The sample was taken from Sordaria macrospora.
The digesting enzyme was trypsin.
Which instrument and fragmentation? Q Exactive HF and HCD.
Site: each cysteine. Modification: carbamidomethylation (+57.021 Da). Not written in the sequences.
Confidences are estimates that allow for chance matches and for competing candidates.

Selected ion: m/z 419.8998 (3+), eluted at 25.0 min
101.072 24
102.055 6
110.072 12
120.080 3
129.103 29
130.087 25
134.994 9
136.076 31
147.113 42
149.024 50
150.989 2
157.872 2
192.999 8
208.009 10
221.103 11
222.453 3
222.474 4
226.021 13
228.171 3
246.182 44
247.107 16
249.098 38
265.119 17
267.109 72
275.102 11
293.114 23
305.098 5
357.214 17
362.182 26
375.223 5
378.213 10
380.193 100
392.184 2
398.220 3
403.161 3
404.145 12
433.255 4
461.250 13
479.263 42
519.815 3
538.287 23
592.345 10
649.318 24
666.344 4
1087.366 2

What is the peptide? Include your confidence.
* EHIVLQYEVK (firm)

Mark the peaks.
b3 = 380.19; b2 = 267.11; y2 = 246.18; b4 = 479.26; y1 = 147.11; b2-H2O = 249.10; imm. Y = 136.08; y1-H2O = 129.10; b3-H2O = 362.18; y1-NH3 = 130.09; y5-NH3 = 649.32; imm. Q = 101.07; y4 = 538.29; internal-YE = 293.11; y3-H2O = 357.21; internal-YE-CO = 265.12; b4-H2O = 461.25; imm. H = 110.07; internal-YE-H2O = 275.10; b5 = 592.35; a1 = 102.06; y3 = 375.22; y5 = 666.34; y2-H2O = 228.17; internal-YEV = 392.18